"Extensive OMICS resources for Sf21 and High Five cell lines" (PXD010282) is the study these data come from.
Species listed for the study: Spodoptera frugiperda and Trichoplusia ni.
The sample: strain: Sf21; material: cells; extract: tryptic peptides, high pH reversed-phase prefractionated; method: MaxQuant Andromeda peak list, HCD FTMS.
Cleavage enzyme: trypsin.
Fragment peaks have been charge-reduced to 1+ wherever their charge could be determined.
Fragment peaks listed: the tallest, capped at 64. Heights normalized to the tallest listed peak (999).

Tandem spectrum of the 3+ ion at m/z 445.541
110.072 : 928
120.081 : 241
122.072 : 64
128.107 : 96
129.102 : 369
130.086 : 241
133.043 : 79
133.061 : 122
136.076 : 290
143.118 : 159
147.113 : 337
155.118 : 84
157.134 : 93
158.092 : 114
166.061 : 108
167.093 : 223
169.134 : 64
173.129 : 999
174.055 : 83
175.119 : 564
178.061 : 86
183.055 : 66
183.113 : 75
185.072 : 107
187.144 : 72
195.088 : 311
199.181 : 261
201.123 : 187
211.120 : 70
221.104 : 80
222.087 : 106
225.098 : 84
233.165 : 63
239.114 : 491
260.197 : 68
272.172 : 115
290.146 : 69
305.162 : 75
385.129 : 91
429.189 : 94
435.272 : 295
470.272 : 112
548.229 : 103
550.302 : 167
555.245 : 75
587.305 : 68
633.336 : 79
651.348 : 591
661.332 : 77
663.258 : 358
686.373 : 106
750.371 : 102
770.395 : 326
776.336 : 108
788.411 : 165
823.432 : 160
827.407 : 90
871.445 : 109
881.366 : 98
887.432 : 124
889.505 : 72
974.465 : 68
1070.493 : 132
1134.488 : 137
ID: TVC(+57.02)SHVEN(+0.98)M(+15.99)IK
Confidence: 0.85
Other possibilities: -
Theoretical neutral mass: 1333.6006 Da | Matched intensity: 37% | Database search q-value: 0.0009 | Stretches of unproven order: T1-V2, V6-M9
Identified fragments:
110.072 : 928 = immonium H
120.081 : 241 = ?
122.072 : 64 = ?
128.107 : 96 = ?
129.102 : 369 = y1-H2O
130.086 : 241 = y1-NH3
133.043 : 79 = immonium C(cam)
133.061 : 122 = ?
136.076 : 290 = ?
143.118 : 159 = ?
147.113 : 337 = y1
155.118 : 84 = ?
157.134 : 93 = ?
158.092 : 114 = ?
166.061 : 108 = ?
167.093 : 223 = ?
169.134 : 64 = ?
173.129 : 999 = a2
174.055 : 83 = ?
175.119 : 564 = ?
178.061 : 86 = ?
183.055 : 66 = ?
183.113 : 75 = b2-H2O
185.072 : 107 = ?
187.144 : 72 = ?
195.088 : 311 = ?
199.181 : 261 = ?
201.123 : 187 = b2
211.120 : 70 = ?
221.104 : 80 = ?
222.087 : 106 = ?
225.098 : 84 = ?
233.165 : 63 = ?
239.114 : 491 = ?
260.197 : 68 = y2
272.172 : 115 = ?
290.146 : 69 = ?
305.162 : 75 = ?
385.129 : 91 = internal-C(+57.02)SH
429.189 : 94 = ?
435.272 : 295 = ?
470.272 : 112 = ?
548.229 : 103 = ?
550.302 : 167 = ?
555.245 : 75 = ?
587.305 : 68 = y5-CH4SO
633.336 : 79 = ?
651.348 : 591 = ?
661.332 : 77 = ?
663.258 : 358 = ?
686.373 : 106 = y6-CH4SO
750.371 : 102 = y6
770.395 : 326 = ?
776.336 : 108 = ?
788.411 : 165 = ?
823.432 : 160 = y7-CH4SO
827.407 : 90 = ?
871.445 : 109 = ?
881.366 : 98 = ?
887.432 : 124 = y7
889.505 : 72 = ?
974.465 : 68 = y8
1070.493 : 132 = y9-CH4SO
1134.488 : 137 = y9